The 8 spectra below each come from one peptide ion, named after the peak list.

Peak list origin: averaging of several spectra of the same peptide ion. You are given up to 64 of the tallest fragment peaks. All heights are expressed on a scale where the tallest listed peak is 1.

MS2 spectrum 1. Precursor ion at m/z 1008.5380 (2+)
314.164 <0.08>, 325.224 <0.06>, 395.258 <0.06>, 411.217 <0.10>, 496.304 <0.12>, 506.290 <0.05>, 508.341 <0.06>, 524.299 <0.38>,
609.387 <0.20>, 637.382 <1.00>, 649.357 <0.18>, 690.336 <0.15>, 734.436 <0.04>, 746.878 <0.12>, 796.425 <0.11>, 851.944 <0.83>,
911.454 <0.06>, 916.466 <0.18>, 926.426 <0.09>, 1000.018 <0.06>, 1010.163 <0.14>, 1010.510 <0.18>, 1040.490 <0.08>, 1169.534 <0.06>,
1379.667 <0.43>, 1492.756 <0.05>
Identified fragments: 314.164 (b3), 411.217 (b4), 496.304 (a5), 506.290 (b5-H2O), 524.299 (b5), 609.387 (a6), 637.382 (b6), 649.357 (y5), 690.336 (y11++), 734.436 (b7), 746.878 (y12++), 796.425 (y6), 851.944 (y14++), 911.454 (y7), 916.466 (y15++), 1000.018 (parent-NH3++), 1040.490 (y8), 1169.534 (y9), 1379.667 (y11), 1492.756 (y12)
Ranked matches: {"ALEPILPLEEDFPYTIR": "99%"}
Modifications: none
Formula: C95H146N20O28
Cleavages seen: 11 of 16

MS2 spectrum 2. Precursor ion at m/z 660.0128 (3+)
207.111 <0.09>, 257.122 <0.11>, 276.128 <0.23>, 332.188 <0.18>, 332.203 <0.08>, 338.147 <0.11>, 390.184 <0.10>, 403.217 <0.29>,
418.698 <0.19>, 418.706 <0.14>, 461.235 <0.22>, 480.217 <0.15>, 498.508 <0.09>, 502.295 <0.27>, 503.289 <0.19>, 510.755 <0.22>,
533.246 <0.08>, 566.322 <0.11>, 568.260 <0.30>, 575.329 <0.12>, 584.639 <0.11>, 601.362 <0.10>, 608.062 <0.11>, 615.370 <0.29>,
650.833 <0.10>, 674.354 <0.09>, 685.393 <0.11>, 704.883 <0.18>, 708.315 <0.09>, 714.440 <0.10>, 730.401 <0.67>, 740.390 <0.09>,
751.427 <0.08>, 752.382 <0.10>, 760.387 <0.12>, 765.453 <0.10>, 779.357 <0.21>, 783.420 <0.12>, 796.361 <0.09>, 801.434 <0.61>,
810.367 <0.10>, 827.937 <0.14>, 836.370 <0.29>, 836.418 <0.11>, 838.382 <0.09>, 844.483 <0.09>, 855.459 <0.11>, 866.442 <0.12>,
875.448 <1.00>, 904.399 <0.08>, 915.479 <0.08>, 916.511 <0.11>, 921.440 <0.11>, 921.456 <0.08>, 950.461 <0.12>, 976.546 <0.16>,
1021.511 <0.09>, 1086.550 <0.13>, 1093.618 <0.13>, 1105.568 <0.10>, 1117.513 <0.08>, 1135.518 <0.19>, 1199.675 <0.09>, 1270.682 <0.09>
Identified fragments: 257.122 (int(AQG)), 332.188 (y3), 390.184 (b8++), 403.217 (y4), 480.217 (int(PSSAH)), 502.295 (y5), 503.289 (y5 M+1), 615.370 (y6), 708.315 (b7), 730.401 (y7), 779.357 (b8), 783.420 (y16++), 801.434 (y8), 866.442 (y18-H2O++), 875.448 (y18++), 1086.550 (y11), 1199.675 (y12), 1270.682 (y13)
Ranked matches: {"DLPSSAHALDGLADIVAQGK": "99%"}
Modifications: none
Formula: C85H140N24O30
Cleavages seen: 11 of 19

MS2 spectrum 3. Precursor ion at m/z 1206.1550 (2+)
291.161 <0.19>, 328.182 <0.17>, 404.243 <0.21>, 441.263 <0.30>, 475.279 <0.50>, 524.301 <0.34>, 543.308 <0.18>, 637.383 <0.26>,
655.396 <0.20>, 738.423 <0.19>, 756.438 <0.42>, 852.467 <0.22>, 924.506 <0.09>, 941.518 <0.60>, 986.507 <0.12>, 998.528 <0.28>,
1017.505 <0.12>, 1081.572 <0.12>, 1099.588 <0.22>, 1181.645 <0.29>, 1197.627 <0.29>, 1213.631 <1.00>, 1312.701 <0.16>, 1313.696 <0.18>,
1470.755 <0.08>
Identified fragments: 291.161 (y3), 328.182 (b3), 404.243 (y4), 441.263 (b4), 475.279 (y5), 524.301 (b5-H2O), 637.383 (b6-H2O), 655.396 (b6), 738.423 (b7-H2O), 756.438 (b7), 852.467 (b8-H2O), 941.518 (b9), 998.528 (b10), 1017.505 (y10), 1081.572 (b11-H2O), 1099.588 (b11), 1197.627 (parent-NH3++), 1213.631 (y12), 1312.701 (y13), 1313.696 (y13 M+1), 1470.755 (y15)
Ranked matches: {"DVLITLTNAGTVPVEEANVALSGK": "99%"}
Modifications: none
Formula: C105H179N27O37
Cleavages seen: 12 of 23

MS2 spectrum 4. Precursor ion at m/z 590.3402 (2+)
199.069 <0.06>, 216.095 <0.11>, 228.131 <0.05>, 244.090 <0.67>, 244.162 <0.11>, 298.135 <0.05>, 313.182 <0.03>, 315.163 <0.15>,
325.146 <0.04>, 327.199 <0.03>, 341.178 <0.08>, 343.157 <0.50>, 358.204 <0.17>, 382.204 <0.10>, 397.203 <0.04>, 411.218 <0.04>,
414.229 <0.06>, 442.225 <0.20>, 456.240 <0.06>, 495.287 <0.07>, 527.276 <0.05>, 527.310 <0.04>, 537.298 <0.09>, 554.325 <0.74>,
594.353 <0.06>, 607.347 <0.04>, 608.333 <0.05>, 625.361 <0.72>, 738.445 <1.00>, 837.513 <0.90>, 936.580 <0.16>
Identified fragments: 216.095 (a3), 228.131 (int(GAV)), 244.090 (b3), 244.162 (y2), 313.182 (y6++), 315.163 (a4), 325.146 (b4-H2O), 327.199 (int(GAVV)), 341.178 (y3-NH3), 343.157 (b4), 358.204 (y3), 382.204 (int(APVN)), 414.229 (a5), 442.225 (b5), 537.298 (b6-H2O), 554.325 (y5), 608.333 (b7-H2O), 625.361 (y6), 738.445 (y7), 837.513 (y8), 936.580 (y9)
Ranked matches: {"DGAVVLAPVNPK": "99%"}
Modifications: none
Formula: C53H90N14O16
Cleavages seen: 7 of 11

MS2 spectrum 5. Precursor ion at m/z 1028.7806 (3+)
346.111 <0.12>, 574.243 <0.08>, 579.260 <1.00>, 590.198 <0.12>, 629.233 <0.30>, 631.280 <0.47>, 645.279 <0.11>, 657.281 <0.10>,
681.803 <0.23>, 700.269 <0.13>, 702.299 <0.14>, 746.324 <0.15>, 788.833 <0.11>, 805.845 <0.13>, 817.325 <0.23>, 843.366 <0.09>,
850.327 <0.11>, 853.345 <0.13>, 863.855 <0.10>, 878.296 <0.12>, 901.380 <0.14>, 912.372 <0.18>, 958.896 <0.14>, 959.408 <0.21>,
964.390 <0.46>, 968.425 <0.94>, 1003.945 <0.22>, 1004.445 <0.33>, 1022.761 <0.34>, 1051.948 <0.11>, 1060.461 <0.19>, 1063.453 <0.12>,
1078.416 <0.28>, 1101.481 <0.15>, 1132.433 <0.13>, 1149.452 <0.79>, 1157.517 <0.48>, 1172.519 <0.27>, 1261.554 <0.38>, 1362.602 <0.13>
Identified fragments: 346.111 (b3), 574.243 (y9-NH3++), 590.198 (b5), 631.280 (y10++), 681.803 (y11++), 702.299 (y5), 805.845 (y13++), 817.325 (y6), 878.296 (b9), 964.390 (y7), 968.425 (y16++), 1003.945 (y17++), 1004.445 (y17++ M+1), 1022.761 (parent-H2O+++), 1063.453 (y8), 1078.416 (b11), 1132.433 (b12-NH3), 1149.452 (b12), 1261.554 (y10), 1362.602 (y11)
Ranked matches: {"ANC[Carbamidomethyl]PM[Oxidation]SGGSSLAPLDTM[Oxidation]TPTVFDNDYYK": "90%"}
Modifications: carbamidomethylation on C3, oxidation on M5 and oxidation on M17
Formula: C131H198N32O48S3
Cleavages seen: 12 of 27

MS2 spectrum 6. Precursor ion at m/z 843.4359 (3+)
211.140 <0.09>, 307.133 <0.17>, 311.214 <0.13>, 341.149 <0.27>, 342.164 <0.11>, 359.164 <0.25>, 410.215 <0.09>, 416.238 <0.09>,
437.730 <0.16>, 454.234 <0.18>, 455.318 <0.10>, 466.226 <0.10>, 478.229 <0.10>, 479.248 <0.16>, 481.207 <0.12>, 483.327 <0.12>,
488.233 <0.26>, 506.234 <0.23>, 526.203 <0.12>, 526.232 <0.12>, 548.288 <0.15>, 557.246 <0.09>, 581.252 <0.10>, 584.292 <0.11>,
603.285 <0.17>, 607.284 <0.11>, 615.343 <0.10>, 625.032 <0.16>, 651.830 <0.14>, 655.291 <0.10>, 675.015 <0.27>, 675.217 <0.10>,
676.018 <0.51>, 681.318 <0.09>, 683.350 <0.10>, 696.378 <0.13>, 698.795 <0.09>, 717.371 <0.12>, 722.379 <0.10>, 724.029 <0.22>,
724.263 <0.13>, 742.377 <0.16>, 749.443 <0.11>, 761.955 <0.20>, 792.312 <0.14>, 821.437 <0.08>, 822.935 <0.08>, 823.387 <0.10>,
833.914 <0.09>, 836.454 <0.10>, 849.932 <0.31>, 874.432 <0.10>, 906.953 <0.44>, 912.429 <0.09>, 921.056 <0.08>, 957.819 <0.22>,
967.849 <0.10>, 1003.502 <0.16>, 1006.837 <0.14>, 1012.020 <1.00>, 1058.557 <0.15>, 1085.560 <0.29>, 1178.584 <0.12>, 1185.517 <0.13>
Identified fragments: 341.149 (b3-H2O), 359.164 (b3), 437.730 (y8++), 488.233 (b4-H2O), 506.234 (b4), 603.285 (b5), 651.830 (y12++), 724.029 (y20+++), 849.932 (y16++), 874.432 (y8), 906.953 (y17++), 1003.502 (y9), 1012.020 (y19++), 1085.560 (y20++), 1178.584 (y21++)
Ranked matches: {"ATWFPLNPEGIVSLEHGTGLSFR": "90%"}
Modifications: none
Formula: C117H174N30O33
Cleavages seen: 9 of 22

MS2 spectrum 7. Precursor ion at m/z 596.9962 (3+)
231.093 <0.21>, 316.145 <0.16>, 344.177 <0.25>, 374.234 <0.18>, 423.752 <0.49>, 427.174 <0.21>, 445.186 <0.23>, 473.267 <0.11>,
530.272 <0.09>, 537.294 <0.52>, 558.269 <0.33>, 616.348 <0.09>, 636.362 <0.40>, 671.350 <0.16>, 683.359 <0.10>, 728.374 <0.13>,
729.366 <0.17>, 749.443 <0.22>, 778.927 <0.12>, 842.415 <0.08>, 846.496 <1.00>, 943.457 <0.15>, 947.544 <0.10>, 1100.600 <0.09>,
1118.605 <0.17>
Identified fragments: 231.093 (int(TE)), 316.145 (b3), 344.177 (int(TEL)), 374.234 (y3), 423.752 (y7++), 427.174 (b4-H2O), 445.186 (b4), 473.267 (int(PLVY)), 530.272 (a5), 537.294 (y4), 558.269 (b5), 616.348 (y11++), 636.362 (y5), 671.350 (b6), 728.374 (b7), 749.443 (y6), 778.927 (y14-H2O++), 842.415 (b8), 846.496 (y7), 943.457 (b9), 947.544 (y8), 1100.600 (y10-H2O), 1118.605 (y10)
Ranked matches: {"DVTELIGNTPLVYLNK": "99%"}
Modifications: none
Formula: C81H133N19O26
Cleavages seen: 11 of 15

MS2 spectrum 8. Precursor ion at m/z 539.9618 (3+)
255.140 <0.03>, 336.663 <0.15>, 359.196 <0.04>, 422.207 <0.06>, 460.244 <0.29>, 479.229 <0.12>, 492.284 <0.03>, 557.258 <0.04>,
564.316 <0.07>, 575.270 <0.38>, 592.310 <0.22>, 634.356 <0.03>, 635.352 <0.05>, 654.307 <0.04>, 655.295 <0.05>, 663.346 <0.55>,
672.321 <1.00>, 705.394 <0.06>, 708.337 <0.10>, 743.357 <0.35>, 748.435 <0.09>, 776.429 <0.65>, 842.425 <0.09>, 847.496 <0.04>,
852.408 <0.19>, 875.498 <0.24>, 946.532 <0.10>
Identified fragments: 255.140 (y2-NH3), 336.663 (y6++), 359.196 (y3), 422.207 (b5), 460.244 (y4), 479.229 (b6), 557.258 (y5-H2O), 564.316 (a7), 575.270 (y5), 592.310 (b7), 635.352 (a8), 654.307 (y6-H2O), 655.295 (y6-NH3), 663.346 (b8), 672.321 (y6), 743.357 (y7), 748.435 (a9), 776.429 (b9), 842.425 (y8), 847.496 (a10), 875.498 (b10), 946.532 (b11)
Ranked matches: {"AAAAHGIALVAPDTSPR": "99%"}
Modifications: none
Formula: C70H116N22O22
Cleavages seen: 10 of 16

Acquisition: The sample is from Zea mays. Acquired with CID fragmentation.